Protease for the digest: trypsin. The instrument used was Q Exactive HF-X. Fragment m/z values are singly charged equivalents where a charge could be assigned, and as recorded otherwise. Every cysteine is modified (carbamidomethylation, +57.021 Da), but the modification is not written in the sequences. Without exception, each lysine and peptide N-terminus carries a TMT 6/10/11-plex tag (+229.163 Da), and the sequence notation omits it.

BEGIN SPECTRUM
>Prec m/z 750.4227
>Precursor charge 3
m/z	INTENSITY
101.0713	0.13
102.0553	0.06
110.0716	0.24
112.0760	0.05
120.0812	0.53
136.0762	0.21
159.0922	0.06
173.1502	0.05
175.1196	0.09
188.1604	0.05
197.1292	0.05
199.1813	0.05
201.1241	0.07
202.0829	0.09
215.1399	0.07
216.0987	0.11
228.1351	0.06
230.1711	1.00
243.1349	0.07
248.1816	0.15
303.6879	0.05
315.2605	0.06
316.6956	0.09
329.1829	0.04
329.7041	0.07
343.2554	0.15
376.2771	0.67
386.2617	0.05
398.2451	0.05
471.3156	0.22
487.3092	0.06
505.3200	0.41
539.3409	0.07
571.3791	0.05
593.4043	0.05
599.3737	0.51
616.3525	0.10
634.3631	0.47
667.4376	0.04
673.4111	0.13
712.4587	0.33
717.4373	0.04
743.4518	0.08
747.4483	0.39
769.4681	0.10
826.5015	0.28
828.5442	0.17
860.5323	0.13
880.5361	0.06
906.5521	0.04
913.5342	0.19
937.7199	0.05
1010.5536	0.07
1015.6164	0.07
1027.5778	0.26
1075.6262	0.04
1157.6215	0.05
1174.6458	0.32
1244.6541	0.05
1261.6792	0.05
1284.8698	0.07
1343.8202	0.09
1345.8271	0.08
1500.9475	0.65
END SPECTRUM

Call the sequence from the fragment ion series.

Precursor neutral mass is 2248.246 Da (m/z 750.4227, charge state 3+).

y ions: C-terminus first, starting mass water plus a proton (19.018):
y1 376.2771: +357.2593 = K(+229.16)
y2 505.3200: +129.0429 = E
y3 634.3631: +129.0431 = E
y4 747.4483: +113.0852 = L/I
y5 860.5323: +113.0840 = L/I
y7 1075.6262: +215.0939 = a gap (could be N + T, or Q + S, in either order)
Gap between the last y ion and the whole peptide (MH+): 1173.63 = an unresolved gap

Beginning at a proton (1.007), read the b ions from the N-terminus:
b1 343.2554: +342.2481 = L/I with the terminal +229.16
b2 471.3156: +128.0602 = Q
b3 599.3737: +128.0581 = Q
b4 712.4587: +113.0850 = L/I
b5 826.5015: +114.0428 = N
b6 913.5342: +87.0327 = S
b7 1027.5778: +114.0436 = N
b8 1174.6458: +147.0680 = F
b9 1261.6792: +87.0334 = S

Given the precursor mass, the b ion at 1261.6792 and the y ion at 860.5323 break bonds that are 128.05 apart: Q

Spectrum assigned to IQQLNSNFSQLLEEK (calc. 2248.247 Da). Note that the steps do not separate L from I.

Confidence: 99%
Identified fragments: 101.0713 imm Q; 102.0553 imm E; 120.0812 imm F; 202.0829 NS internal; 215.1399 LE-CO internal; 216.0987 SQ internal; 228.1351 LN internal; 230.1711 cleaved tag; 243.1349 LE internal; 315.2605 a1; 329.1829 SQL internal; 343.2554 b1; 376.2771 y1; 471.3156 b2; 487.3092 y2-H2O; 505.3200 y2; 571.3791 a3; 599.3737 b3; 616.3525 y3-H2O; 634.3631 y3; 712.4587 b4; 747.4483 y4; 826.5015 b5; 860.5323 y5; 913.5342 b6; 1010.5536 b7-NH3; 1027.5778 b7; 1075.6262 y7; 1157.6215 b8-NH3; 1174.6458 b8; 1244.6541 b9-NH3; 1261.6792 b9